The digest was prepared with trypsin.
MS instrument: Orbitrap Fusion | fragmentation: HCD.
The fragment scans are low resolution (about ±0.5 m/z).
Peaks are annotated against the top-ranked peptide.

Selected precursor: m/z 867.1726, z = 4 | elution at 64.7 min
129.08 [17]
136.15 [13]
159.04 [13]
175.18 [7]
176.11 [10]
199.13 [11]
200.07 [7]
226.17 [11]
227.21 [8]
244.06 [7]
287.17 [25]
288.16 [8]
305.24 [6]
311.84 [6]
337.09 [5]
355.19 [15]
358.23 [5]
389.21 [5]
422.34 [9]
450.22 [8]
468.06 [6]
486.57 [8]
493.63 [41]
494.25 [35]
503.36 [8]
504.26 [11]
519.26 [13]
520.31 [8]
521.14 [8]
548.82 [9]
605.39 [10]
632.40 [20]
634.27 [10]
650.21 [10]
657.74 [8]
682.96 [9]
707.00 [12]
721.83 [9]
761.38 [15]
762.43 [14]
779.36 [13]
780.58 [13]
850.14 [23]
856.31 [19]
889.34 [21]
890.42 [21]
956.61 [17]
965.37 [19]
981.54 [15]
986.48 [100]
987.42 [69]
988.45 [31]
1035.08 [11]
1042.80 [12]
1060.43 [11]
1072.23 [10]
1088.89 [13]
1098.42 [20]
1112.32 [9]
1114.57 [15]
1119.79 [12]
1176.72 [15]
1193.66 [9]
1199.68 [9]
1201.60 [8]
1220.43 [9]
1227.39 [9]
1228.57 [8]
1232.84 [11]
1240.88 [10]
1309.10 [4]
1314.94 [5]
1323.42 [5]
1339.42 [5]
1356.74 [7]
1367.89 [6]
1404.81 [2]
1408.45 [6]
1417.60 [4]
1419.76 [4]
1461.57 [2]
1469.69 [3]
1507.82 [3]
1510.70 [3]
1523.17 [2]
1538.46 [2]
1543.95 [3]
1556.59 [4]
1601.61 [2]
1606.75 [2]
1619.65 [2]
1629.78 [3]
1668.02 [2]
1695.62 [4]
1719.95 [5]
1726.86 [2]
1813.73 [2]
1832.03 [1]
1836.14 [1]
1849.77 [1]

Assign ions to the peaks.
y1 +R at 175.18; y4 +SAW at 519.26; y6 +EI at 761.38; y8 +GA at 889.34; y9 +P at 986.48; y9(2+) at 493.63; y10 +Q at 1114.57; y16 at 1832.03; b3 +TGQ at 287.17; b4 +Y at 450.22; b6 +AL at 634.27; b20(2+) at 1176.72; b21(2+) +Q at 1240.88; b25(2+) at 1417.60; b5-NH3 at 504.26; b7-H2O at 779.36; a14 at 1606.75; y5 or b11(2+) at 632.40; y12(2+) or b17-H2O(3+) at 657.74; immonium Y at 136.15; y9 isotope at 987.42

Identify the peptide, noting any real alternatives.
  TGQYALYQNSHGWKPEQYSLQPGAEISAWR, very strong

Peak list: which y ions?
y1, y4, y6, y8, y9, y10 and y16.

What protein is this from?
Centrosomal protein 85kDa S homeolog (cep85.S, A0A8J0Q356), residues 196 to 225.

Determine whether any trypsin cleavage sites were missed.
No, none.

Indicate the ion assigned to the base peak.
The peak at m/z 986.48 is assigned to y9, which represents the last 9 residues (PGAEISAWR), charge 1+.